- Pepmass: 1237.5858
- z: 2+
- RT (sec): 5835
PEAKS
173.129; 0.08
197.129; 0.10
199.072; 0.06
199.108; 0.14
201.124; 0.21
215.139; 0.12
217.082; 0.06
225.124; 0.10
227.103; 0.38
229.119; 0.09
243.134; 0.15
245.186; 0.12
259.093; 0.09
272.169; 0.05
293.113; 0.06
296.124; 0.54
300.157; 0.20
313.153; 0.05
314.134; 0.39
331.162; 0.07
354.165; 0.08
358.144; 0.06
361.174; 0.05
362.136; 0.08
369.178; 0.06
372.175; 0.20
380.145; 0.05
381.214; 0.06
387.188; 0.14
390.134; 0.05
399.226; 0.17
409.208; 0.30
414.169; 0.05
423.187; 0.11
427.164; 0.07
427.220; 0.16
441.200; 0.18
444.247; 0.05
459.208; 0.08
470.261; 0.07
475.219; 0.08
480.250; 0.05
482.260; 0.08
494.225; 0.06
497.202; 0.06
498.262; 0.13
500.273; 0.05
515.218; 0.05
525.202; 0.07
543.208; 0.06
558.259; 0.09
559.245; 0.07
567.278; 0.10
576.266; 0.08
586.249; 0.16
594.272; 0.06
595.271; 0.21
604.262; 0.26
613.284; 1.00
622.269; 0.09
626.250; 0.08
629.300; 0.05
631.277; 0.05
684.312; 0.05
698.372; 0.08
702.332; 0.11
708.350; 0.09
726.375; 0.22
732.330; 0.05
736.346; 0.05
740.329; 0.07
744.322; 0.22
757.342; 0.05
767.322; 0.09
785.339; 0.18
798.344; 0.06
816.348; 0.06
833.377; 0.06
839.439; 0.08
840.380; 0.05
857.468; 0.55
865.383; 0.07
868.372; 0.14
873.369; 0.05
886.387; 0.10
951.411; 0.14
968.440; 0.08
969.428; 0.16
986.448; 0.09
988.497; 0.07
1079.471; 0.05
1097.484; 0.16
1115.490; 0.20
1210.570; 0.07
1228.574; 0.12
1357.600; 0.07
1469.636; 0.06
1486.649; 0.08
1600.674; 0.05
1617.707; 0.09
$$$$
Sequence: EIESYYTTQIEEMPESIADLI - near certain
Modified residues: none; Mass error: +4.5 ppm; Explained intensity: 55%; Bond coverage: 12 of 20; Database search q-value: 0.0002; Observed mass: 2473.157 Da; Residues the ladder does not order: E1-I2, T8-Q9, P14-D19
Fragment ions: y2 (245.186); y8 (857.468); y9 (988.497); b2 (243.134); b3 (372.175); b4 (459.208); b5 (622.269); b6 (785.339); b7 (886.387); b9 (1115.490); b10 (1228.574); b11 (1357.600); b12 (1486.649); b13 (1617.707); y8-H2O (839.439); b2-H2O (225.124); b3-H2O (354.165); b4-H2O (441.200); b5-H2O (604.262); b6-H2O (767.322); b7-H2O (868.372); b8-H2O (969.428); b9-H2O (1097.484); b10-H2O (1210.570); b12-NH3 (1469.636); b13-NH3 (1600.674); a2 (215.139); a6 (757.342); internal PES-H2O (296.124); internal IAD (300.157); internal TTQ-H2O (313.153); internal PES (314.134); internal TTQ (331.162); internal EMP (358.144); internal ESY-H2O (362.136); internal ESY (380.145); internal SIAD (387.188); internal EEM (390.134); internal SYY (414.169); internal PESI (427.220); internal TTQI (444.247); internal YTTQ (494.225); internal ESYY (543.208); internal PESIAD (613.284)

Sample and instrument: Protease for the digest: trypsin. Fragmentation used: HCD.